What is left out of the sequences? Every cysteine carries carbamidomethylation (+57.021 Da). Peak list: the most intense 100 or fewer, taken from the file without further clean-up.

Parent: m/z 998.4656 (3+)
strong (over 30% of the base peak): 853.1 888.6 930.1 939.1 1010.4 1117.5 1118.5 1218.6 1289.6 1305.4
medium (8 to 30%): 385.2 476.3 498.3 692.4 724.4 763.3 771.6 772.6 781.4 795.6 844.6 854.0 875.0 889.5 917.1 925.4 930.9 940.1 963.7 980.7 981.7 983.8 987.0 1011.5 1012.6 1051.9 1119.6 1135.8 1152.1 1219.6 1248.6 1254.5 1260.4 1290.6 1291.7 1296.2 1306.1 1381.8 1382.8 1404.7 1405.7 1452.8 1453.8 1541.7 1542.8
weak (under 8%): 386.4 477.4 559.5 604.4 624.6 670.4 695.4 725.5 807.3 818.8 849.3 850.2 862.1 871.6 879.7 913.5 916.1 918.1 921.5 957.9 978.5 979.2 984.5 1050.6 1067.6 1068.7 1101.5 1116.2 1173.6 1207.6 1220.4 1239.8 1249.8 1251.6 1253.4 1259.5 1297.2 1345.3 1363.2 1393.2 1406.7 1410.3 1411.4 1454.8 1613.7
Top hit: RLDLPEGNDGWQAHDATPQEASEGIMR, very strong
Molecular formula: C125H193N39O45S | Share of listed intensity explained: 64% | Residues whose order the peaks leave open: R1-D3, P5-E6, N8-D9, W11-Q12, P18-Q19, S22-E23, G24-R27
Peak labels: y10+ (1117.5), y10+ iso1 (1118.5), b15++ (853.1), b17++ (939.1), b17-H2O++ (930.1), b16++ (888.6), y11+ (1218.6), y24++ (1305.4), y12+ (1289.6), b9+ (1010.4), y14++ (771.6), y13+ (1404.7), y7+ (763.3), y12+ iso1 (1290.6), b3+ (385.2), y11+ iso1 (1219.6), b13+ (1452.8), y4+ (476.3), y13+ iso1 (1405.7), b6+ (724.4), b14++ (795.6), b13+ iso1 (1453.8), y14+ (1541.7), b9+ iso1 (1011.5), b7+ (781.4), y21++ (1135.8), b12+ (1381.8), y23++ (1248.6), b4+ (498.3), y6+ (692.4), b12+ iso1 (1382.8), y24-H2O++ (1296.2), b19++ (1051.9), y14+ iso1 (1542.8), b20++ (1116.2), b23++ (1259.5), y4+ iso1 (477.4), b3+ iso1 (386.4), b10+ (1067.6), b6+ iso1 (725.5), b18-H2O++ (978.5)

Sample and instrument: The sample was sourced from Magallana gigas. Experimental condition: material: gill mitochondria; extract: phosphoprotein-enriched mitochondrial proteins. The enzyme used for digestion was trypsin. The fragment scans are low resolution (about ±0.5 m/z).